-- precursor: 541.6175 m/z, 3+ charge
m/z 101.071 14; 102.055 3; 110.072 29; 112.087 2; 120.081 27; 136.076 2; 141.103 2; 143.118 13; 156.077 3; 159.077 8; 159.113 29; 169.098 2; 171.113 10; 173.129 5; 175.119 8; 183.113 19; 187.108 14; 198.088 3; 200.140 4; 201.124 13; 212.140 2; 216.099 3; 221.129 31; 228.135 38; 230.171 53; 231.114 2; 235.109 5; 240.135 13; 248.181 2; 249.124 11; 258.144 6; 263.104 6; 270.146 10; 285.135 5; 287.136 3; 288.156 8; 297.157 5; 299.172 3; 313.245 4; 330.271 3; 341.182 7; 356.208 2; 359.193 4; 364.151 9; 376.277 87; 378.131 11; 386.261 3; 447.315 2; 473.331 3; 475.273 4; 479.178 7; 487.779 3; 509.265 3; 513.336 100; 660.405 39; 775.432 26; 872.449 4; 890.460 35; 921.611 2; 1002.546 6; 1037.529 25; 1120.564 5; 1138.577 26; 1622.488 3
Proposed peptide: GAVASVTFDDFHK(tmt) - 0.99
Mods: a TMT 6/10/11-plex tag on K13
Formula: C71[13C]4H112N17[15N]O22
Calculated mass: 1621.8303 Da
Explained intensity: 90%
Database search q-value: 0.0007
Protein's organism: Homo sapiens
Order taken from the database: G1-V3, S5-V6
Peak assignments:
a2	101.071
immonium H	110.072
immonium F	120.081
internal AV-CO	143.118
internal AS	159.077
internal SV-CO	159.113
internal SV-H2O	169.098
internal AV	171.113
internal VT-CO	173.129
internal VT-H2O	183.113
internal SV	187.108
a3	200.140
internal VT	201.124
internal TF-CO	221.129
b3	228.135
tag ion	230.171
internal TF-H2O	231.114
internal FD-CO	235.109
internal VAS-H2O	240.135
internal TF	249.124
internal VAS	258.144
internal FD	263.104
internal SVT-H2O	270.146
internal FH	285.135
internal SVT	288.156
b4	299.172
internal ASVT	359.193
internal TFD	364.151
y1	376.277
internal FDD	378.131
internal TFDD	479.178
y2	513.336
y3	660.405
y4	775.432
y5-H2O	872.449
y5	890.460
y6	1037.529
y7-H2O	1120.564
y7	1138.577

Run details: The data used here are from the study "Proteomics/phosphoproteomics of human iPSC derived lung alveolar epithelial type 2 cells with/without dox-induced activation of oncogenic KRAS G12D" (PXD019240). Sampled organism(s): Homo sapiens. Sample details: strain: iPSC line with NKX2-1 GFP and SFTPC tdTomato reporters; material: iPSC-derived alveolar epithelial type 2 cells; genotype: doxycycline-inducible KRAS G12D in AAVS1; extract: whole proteome; tmt mix: doxycycline vs vehicle. The protease used was trypsin. The data come from Q Exactive HF-X. These are deconvoluted peaks, so an ion of higher charge, the precursor included, can appear at its 1+ m/z.